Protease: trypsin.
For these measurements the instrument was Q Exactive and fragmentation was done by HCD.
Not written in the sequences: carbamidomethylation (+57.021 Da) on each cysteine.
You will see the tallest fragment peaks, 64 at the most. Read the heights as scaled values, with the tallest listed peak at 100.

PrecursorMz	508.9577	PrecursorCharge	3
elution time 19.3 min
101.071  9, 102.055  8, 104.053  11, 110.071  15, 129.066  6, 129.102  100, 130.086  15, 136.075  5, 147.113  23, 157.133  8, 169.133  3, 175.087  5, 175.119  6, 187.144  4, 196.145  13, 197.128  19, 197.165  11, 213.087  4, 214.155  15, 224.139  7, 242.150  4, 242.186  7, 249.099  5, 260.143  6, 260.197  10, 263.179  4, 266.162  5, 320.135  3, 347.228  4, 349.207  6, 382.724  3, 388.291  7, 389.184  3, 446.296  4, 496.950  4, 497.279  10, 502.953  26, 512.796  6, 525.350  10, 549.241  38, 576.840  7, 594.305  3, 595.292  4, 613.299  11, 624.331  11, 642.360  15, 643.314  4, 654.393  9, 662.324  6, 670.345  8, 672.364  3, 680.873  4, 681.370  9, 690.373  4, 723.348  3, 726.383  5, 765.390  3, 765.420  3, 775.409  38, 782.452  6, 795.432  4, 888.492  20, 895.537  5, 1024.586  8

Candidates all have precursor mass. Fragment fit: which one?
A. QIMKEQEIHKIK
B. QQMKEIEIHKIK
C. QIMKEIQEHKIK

Chosen: C (QIMKEIQEHKIK).

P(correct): 0.99
Interpreted peaks: a1 101.071, E immonium 102.055, M immonium 104.053, H immonium 110.071, y1-H2O 129.102, y1-NH3 130.086, y1 147.113, a2 214.155, b2-H2O 224.139, b2 242.150, y2-H2O 242.186, int(MK) 260.143, y2 260.197, y4++ 263.179, int(HK) 266.162, y6-H2O++ 382.724, y3 388.291, int(MKE) 389.184, parent-H2O+++ 502.953, y8++ 512.796, y4 525.350, y9++ 576.840, b5-NH3 613.299, b10-H2O++ 624.331, y10++ 642.360, y5 654.393, b11-H2O++ 680.873, b11-NH3++ 681.370, b6-NH3 726.383, y6-NH3 765.420, y6 782.452, y7 895.537, y8 1024.586